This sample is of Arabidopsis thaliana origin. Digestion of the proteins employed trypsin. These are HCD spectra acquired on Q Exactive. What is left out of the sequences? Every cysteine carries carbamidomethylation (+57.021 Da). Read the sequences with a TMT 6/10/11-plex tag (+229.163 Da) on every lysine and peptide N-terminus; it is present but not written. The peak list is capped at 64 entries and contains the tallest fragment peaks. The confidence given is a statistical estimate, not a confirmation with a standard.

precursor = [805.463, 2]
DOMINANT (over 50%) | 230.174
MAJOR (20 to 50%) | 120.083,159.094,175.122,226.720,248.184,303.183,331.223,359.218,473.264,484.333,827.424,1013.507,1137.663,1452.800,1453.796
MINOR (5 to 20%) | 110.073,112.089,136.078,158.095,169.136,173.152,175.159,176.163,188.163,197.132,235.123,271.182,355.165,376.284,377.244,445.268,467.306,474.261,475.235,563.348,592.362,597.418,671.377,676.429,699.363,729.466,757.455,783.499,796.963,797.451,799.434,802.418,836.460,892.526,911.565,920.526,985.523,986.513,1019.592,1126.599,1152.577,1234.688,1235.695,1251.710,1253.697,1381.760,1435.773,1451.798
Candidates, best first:
#1 ENPEQWIPVLR (99%)
Calculated mass: 1608.8827 Da; Explained intensity: 60%; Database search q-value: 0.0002; Measured neutral mass: 1608.911 Da; Order taken from the database: P3-E4, P8-L10
Fragment ions:
175.122,y1
484.333,y4
597.418,y5
783.499,y6
911.565,y7
1137.663,y9
1251.710,y10
359.218,b1
473.264,b2
699.363,b4
827.424,b5
1013.507,b6
1126.599,b7
158.095,y1-NH3
271.182,y2-NH3
467.306,y4-NH3
1234.688,y10-NH3
331.223,a1
445.268,a2
671.377,a4
799.434,a5
985.523,a6
169.136,internal-PV-CO
197.132,internal-PV
355.165,internal-PEQ
112.089,R-NH3 immonium
159.094,W immonium
230.174,intact tag
474.261,b2 iso1
986.513,a6 iso1
1235.695,y10-NH3 iso1